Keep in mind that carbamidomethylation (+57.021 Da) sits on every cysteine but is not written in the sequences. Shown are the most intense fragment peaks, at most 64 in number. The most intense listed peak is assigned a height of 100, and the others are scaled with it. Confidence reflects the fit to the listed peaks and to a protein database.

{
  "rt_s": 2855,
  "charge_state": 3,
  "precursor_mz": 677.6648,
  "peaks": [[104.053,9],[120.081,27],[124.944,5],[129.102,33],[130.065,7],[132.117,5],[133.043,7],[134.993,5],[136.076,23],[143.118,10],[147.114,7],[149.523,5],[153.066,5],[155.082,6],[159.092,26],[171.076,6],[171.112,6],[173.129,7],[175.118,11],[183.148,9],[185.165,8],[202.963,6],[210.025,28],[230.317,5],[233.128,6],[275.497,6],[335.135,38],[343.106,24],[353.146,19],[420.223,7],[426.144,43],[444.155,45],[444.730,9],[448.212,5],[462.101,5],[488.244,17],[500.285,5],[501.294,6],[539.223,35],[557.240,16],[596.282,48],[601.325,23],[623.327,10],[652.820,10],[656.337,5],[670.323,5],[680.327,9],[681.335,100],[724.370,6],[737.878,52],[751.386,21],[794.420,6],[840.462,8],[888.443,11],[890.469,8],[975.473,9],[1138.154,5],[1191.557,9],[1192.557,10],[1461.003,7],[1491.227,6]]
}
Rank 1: [Gln->pyro-Glu]-QACTLLGISESHQMGIFR, very strong
PTMs: cyclisation to pyroglutamate on the N-terminus
Molecular formula: C87H139N25O27S2
Calculated mass: 2029.9714 Da
Error: +0.6 ppm
Matched intensity: 60%
Bond coverage: 11 of 17
Source protein: Unconventional myosin-Va (MYO5A, Q9Y4I1)
Taxon: Homo sapiens
Measured neutral mass: 2029.973 Da
Order not fixed by the main ion series: Q1-C3, S9-E10, M14-F17
Annotation: immonium M at 104.053, immonium F at 120.081, immonium C(cam) at 133.043, int. LG-CO at 143.118, a2 at 155.082, int. LG at 171.112, y1 at 175.118, b3 at 343.106, b4-H2O at 426.144, b4 at 444.155, y7(2+) at 444.730, y8(2+) at 488.244, b5-H2O at 539.223, b5 at 557.240, y10(2+) at 596.282, y5 at 623.327, y11(2+) at 652.820, b6 at 670.323, y12(2+) at 681.335, y13(2+) at 737.878, y6 at 751.386, y14(2+) at 794.420, y7 at 888.443, y8 at 975.473, y10 at 1191.557, y10 13C at 1192.557

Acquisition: Sample from Homo sapiens. The sample: strain: HUVEC; material: endothelial cell lysate immunoprecipitate; genotype: p130Cas 15F mutant overexpression; treatment: VEGF; time: 10 min; extract: p130Cas IP; method: nanoLC-MS/MS Q Exactive, label-free DDA. enzyme=trypsin. Note that fragmentation was by HCD.